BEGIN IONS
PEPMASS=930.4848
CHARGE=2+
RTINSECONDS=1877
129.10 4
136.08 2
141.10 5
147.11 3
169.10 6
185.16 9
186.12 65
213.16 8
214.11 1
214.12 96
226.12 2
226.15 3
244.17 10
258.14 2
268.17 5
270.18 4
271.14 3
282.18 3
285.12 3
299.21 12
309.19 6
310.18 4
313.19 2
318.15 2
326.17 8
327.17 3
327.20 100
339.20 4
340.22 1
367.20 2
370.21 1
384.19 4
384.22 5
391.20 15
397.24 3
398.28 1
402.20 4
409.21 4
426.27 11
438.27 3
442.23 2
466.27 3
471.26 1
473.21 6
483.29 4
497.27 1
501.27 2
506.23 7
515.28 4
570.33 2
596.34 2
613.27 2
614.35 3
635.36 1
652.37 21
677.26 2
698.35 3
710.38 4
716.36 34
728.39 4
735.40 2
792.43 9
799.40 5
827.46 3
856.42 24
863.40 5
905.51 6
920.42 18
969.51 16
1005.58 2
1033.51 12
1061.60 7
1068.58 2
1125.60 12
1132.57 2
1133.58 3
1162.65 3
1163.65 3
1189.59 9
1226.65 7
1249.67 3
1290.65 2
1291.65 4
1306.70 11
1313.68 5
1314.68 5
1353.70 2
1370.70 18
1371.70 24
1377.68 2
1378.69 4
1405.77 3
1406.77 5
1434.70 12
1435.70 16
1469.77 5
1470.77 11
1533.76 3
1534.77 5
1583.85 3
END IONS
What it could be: {"NVLVGSTGVIGM(+15.99)PLDM(+15.99)PK": "99%"}
Modified residues: oxidation on M12 and oxidation on M16
Molecular formula: C80H138N20O26S2
Error: +1.0 ppm
Share of listed intensity explained: 81%
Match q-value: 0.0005
Source protein: Arginine biosynthesis bifunctional protein ArgJ (argJ, A3DBJ3)
Observed mass: 1858.955 Da
Peak annotations:
| m/z | ion |
|---|---|
| 147.11 | y1 |
| 244.17 | y2 |
| 391.20 | y3 |
| 506.23 | y4 |
| 716.36 | y6 |
| 863.40 | y7 |
| 920.42 | y8 |
| 1033.51 | y9 |
| 1132.57 | y10 |
| 1189.59 | y11 |
| 1290.65 | y12 |
| 1377.68 | y13 |
| 1434.70 | y14 |
| 1533.76 | y15 |
| 214.12 | b2 |
| 327.20 | b3 |
| 426.27 | b4 |
| 483.29 | b5 |
| 570.33 | b6 |
| 728.39 | b8 |
| 827.46 | b9 |
| 1469.77 | b15 |
| 129.10 | y1-H2O |
| 226.15 | y2-H2O |
| 442.23 | y4-CH4SO |
| 652.37 | y6-CH4SO |
| 698.35 | y6-H2O |
| 799.40 | y7-CH4SO |
| 856.42 | y8-CH4SO |
| 969.51 | y9-CH4SO |
| 1068.58 | y10-CH4SO |
| 1125.60 | y11-CH4SO |
| 1226.65 | y12-CH4SO |
| 1313.68 | y13-CH4SO |
| 1370.70 | y14-CH4SO |
| 309.19 | b3-H2O |
| 310.18 | b3-NH3 |
| 466.27 | b5-NH3 |
| 710.38 | b8-H2O |
| 1405.77 | b15-CH4SO |
| 186.12 | a2 |
| 299.21 | a3 |
| 398.28 | a4 |
| 185.16 | internal VL-CO |
| 213.16 | internal VL |
| 258.14 | internal TGV |
| 270.18 | internal LVG |
| 318.15 | internal IGM(+15.99) |
| 326.17 | internal PLD |
| 473.21 | internal M(+15.99)PLD |
| 1314.68 | y13-CH4SO M+1 |
| 1371.70 | y14-CH4SO M+1 |
| 1406.77 | b15-CH4SO M+1 |
| 1435.70 | y14 M+1 |
| 1534.77 | y15 M+1 |

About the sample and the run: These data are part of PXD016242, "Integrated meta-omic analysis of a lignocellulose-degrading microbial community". Cleavage enzyme: trypsin. Peptides were fragmented with HCD and the spectra were recorded on Q Exactive.